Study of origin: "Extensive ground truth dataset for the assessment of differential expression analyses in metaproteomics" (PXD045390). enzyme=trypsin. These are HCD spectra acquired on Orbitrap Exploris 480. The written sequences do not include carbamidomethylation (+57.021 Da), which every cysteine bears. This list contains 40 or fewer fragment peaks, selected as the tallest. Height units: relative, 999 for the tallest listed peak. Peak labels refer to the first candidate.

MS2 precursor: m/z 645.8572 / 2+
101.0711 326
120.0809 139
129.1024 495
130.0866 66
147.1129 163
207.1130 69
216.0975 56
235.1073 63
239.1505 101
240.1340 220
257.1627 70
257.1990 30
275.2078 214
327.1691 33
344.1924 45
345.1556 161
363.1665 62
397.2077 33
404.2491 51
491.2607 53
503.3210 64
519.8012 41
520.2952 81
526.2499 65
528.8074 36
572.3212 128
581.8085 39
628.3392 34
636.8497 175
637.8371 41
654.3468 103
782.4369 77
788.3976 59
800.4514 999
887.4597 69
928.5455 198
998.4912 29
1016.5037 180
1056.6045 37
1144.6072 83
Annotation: 800.4514 y7; 129.1024 y1-H2O; 101.0711 Imm-Q; 275.2078 y2; 928.5455 y8; 1016.5037 b9; 636.8497 p-H2O 2+; 147.1129 y1; 345.1556 b3-H2O; 120.0809 Imm-F; 572.3212 y10 2+; 654.3468 int PAEVEK; 1144.6072 b10; 520.2952 y9-NH3 2+; 782.4369 y7-H2O; 257.1627 int QK; 207.1130 a2; 887.4597 b8; 130.0866 y1-NH3; 526.2499 int PAEVE; 503.3210 y4; 235.1073 b2; 363.1665 b3; 788.3976 b7; 216.0975 int SQ; 491.2607 b4; 404.2491 y3; 344.1924 int SQK; 519.8012 y9-H2O 2+; 1056.6045 y9; 528.8074 y9 2+; 397.2077 int PAEV; 257.1990 y2-H2O; 998.4912 b9-H2O
Top hit: FSQKPAEVEKK [99%]
Modifications: none | Formula: C58H95N15O18 | Precursor mass error: +1.5 ppm | Explained intensity: 91% | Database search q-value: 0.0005 | Measured neutral mass: 1289.700 Da | Order not fixed by the main ion series: P5-E7